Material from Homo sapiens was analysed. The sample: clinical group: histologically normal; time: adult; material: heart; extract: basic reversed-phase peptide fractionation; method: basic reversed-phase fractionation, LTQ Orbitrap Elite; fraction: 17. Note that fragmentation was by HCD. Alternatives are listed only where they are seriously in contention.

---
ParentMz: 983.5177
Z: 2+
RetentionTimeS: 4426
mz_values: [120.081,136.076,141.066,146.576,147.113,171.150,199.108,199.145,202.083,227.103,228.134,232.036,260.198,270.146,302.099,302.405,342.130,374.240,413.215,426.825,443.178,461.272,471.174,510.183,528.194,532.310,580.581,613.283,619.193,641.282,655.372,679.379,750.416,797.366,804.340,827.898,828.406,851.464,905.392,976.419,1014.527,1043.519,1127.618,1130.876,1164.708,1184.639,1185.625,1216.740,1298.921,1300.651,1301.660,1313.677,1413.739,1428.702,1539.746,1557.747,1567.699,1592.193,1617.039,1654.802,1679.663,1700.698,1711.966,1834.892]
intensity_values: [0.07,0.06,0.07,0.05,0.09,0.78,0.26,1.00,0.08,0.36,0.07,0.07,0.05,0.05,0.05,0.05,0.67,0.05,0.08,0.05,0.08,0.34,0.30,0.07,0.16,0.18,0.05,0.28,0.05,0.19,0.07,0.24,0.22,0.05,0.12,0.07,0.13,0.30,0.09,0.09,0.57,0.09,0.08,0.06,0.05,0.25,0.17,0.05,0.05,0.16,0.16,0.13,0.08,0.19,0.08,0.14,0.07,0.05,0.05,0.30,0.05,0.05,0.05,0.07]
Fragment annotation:
147.113: y1 +K
260.198: y2 +I
374.240: y3 +N
461.272: y4 +S
532.310: y5 +A
679.379: y6 +F
750.416: y7 +A
851.464: y8 +T
1014.527: y9 +Y
1127.618: y10 +I
1184.639: y11 +G
1313.677: y12 +E
1428.702: y13 +D
1557.747: y14 +E
1654.802: y15 +P
827.898: y15++
199.145: b2 +VV
1539.746: y14-H2O
171.150: a2
199.108: int(PE-CO)
202.083: int(SN)
227.103: int(PE)
228.134: int(NI)
302.099: int(DEG)
342.130: int(PED)
471.174: int(PEDE)
528.194: int(PEDEG)
641.282: int(PEDEGI)
120.081: imm(F)
136.076: imm(Y)
828.406: y15++ M+1
Peptide candidates:
1. VVLPEDEGIYTAFASNIK (99%)
Modified residues: none | Elemental formula: C90H140N20O29 | Calculated mass: 1965.0095 Da | Share of listed intensity explained: 74% | Backbone bonds with an ion: 16 of 17 | Protein's organism: Homo sapiens | Order not fixed by the main ion series: none